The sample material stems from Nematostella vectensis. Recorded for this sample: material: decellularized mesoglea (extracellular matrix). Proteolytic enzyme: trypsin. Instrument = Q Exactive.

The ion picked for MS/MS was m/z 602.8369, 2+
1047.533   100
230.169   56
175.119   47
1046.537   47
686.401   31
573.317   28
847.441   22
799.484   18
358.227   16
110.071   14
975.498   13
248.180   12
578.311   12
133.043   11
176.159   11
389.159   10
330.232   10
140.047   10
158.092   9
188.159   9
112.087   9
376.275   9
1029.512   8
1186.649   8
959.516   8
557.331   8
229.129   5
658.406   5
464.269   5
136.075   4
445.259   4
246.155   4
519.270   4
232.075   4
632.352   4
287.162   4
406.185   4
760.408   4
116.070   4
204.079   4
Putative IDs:
1. [+229.1629]-QSQILC[+57.0215]AR [99%]
Elemental formula: C47[13C]4H90N15[15N]O15S
Precursor error: -0.4 ppm
Bond coverage: 7 of 7
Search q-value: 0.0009
Organism: Nematostella vectensis
Residues whose order the peaks leave open: none
Annotated peaks:
1047.533   100 [?]
230.169   56 [tag ion]
175.119   47 [y1]
1046.537   47 [?]
686.401   31 [b4]
573.317   28 [b3]
847.441   22 [y7]
799.484   18 [b5]
358.227   16 [b1]
110.071   14 [?]
975.498   13 [?]
248.180   12 [?]
578.311   12 [?]
133.043   11 [immonium C(cam)]
176.159   11 [?]
389.159   10 [y3-NH3]
330.232   10 [a1]
140.047   10 [?]
158.092   9 [y1-NH3]
188.159   9 [?]
112.087   9 [immonium R-NH3]
376.275   9 [?]
1029.512   8 [?]
1186.649   8 [?]
959.516   8 [b6]
557.331   8 [?]
229.129   5 [y2-NH3]
658.406   5 [a4]
464.269   5 [?]
136.075   4 [?]
445.259   4 [b2]
246.155   4 [y2]
519.270   4 [y4]
232.075   4 [?]
632.352   4 [y5]
287.162   4 [?]
406.185   4 [y3]
760.408   4 [y6]
116.070   4 [?]
204.079   4 [?]